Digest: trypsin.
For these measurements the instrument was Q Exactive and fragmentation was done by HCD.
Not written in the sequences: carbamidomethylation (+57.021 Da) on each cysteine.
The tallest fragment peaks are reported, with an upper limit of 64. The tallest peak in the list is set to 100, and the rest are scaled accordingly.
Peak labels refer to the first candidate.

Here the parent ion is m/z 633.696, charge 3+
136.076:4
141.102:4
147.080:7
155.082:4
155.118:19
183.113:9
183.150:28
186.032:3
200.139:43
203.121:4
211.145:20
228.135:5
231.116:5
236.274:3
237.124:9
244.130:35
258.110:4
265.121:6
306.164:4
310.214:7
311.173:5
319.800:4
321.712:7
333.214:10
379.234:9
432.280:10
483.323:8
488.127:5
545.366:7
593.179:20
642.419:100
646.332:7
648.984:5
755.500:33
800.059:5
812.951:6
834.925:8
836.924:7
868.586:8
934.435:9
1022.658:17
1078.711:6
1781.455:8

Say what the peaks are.
333.214 [y3 +SVK], 432.280 [y4 +V], 545.366 [y5 +I], 642.419 [y6 +P], 321.712 [y6²⁺], 755.500 [y7 +L], 868.586 [y8 +I], 483.323 [y9²⁺ +P], 1022.658 [y10 +G], 231.116 [b2 +VM], 934.435 [b8], 203.121 [a2], 155.082 [int(GP)], 183.150 [int(PI-CO)], 211.145 [int(PI)], 258.110 [int(QE)], 310.214 [int(PIV)]

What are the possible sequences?
VMQEEIFGPILPIVSVK, 0.99

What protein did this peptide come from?
Aldehyde dehydrogenase family 3 member A2 (Aldh3a2, P47740), residues 327 to 343 (shared; other genes: 2).